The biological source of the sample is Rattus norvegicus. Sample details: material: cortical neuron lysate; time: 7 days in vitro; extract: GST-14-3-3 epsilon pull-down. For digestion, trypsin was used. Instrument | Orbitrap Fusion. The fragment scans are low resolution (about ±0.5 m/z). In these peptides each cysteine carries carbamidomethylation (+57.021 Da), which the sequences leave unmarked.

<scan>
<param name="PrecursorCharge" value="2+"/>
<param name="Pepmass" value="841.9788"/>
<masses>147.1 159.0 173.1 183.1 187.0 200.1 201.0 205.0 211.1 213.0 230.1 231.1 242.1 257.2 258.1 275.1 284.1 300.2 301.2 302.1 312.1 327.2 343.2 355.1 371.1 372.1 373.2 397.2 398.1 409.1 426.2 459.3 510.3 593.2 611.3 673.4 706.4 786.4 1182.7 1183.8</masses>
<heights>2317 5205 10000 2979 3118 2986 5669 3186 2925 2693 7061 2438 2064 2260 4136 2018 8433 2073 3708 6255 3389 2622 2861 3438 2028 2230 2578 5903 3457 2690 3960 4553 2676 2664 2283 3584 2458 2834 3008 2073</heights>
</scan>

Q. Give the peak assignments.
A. 147.1 [y1 +K]; 275.1 [y2 +Q]; 459.3 [y4 +AL]; 673.4 [y6 +TL]; 786.4 [y7 +I]; 1182.7 [y10 +PLW]; 201.0 [b2 +AE]; 302.1 [b3 +T]; 373.2 [b4 +A]; 257.2 [y2-18]; 258.1 [y2-17]; 371.1 [y3-17]; 183.1 [b2-18]; 284.1 [b3-18]; 355.1 [b4-18]; 173.1 [a2]; 159.0 [Imm-W]; 1183.8 [y10 iso1]

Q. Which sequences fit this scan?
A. AETAQPLWITLALQK
Confidence: high, 99%
Also possible: none

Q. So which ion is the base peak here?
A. The ion at m/z 173.1 is a2, corresponding to the first 2 residues (AE), charge 1+, minus CO.